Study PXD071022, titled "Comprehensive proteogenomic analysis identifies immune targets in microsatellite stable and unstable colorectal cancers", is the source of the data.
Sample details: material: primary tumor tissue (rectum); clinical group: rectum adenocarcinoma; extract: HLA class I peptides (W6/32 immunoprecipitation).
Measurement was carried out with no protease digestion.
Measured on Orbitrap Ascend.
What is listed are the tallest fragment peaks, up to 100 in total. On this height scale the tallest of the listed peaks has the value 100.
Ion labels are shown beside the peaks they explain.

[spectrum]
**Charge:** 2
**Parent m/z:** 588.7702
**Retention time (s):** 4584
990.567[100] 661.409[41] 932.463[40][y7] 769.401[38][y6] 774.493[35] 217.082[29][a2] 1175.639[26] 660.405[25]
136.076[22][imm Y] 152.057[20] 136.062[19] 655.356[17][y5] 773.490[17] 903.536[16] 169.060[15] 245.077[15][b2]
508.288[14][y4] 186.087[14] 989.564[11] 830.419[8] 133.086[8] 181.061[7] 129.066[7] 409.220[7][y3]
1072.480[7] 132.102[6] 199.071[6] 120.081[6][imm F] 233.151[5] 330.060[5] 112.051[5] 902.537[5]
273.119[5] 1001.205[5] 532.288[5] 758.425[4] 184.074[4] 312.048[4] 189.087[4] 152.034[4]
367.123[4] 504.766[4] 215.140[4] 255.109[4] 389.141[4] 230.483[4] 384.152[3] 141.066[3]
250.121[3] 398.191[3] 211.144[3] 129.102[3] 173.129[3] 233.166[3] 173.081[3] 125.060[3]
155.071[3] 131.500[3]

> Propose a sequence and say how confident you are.
DEYNFVRAY
Assignment confidence: 0.99
Probably mixed in: GQSELASRLTL [z=2] - y1 132.102, b2 186.087, y2 233.151, b3 273.119, y6 660.405, y7 773.490, y8 902.537, y9 989.564